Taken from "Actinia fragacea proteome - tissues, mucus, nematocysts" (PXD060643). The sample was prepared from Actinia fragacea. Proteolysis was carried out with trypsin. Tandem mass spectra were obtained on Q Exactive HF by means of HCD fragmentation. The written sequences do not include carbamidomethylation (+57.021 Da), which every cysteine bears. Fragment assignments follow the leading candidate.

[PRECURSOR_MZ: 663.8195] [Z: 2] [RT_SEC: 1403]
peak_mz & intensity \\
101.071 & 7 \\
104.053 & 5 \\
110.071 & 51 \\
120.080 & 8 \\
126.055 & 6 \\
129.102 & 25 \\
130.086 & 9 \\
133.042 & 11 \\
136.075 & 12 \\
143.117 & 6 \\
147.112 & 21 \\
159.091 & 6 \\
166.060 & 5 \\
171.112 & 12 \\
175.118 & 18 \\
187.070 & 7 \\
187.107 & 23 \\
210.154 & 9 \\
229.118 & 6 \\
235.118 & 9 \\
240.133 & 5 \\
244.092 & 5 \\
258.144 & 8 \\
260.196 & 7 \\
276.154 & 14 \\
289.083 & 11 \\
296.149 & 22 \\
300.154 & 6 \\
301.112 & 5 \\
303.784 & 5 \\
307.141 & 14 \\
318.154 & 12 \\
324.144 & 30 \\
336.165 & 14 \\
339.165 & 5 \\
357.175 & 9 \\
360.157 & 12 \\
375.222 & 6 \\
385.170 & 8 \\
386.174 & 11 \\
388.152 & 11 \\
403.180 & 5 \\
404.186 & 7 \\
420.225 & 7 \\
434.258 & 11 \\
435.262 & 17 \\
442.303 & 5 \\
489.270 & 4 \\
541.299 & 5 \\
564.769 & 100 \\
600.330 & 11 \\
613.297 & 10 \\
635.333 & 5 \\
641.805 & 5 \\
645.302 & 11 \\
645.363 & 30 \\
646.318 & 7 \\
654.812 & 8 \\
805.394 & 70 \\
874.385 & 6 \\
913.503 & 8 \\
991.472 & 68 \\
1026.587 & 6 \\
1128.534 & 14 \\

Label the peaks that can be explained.
110.071 -> imm. H, 133.042 -> imm. C(cam), 159.091 -> imm. W, 171.112 -> a2+, 175.118 -> y1+, 187.107 -> SV internal, 235.118 -> PH internal, 296.149 -> HW-CO internal, 318.154 -> b3-H2O+, 324.144 -> HW internal, 336.165 -> b3+, 564.769 -> y10++, 613.297 -> y11++, 645.363 -> y7+, 654.812 -> p-H2O++, 805.394 -> y8+, 991.472 -> y9+, 1128.534 -> y10+

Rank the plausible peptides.
1. TPHWCGGSVVAR, 99%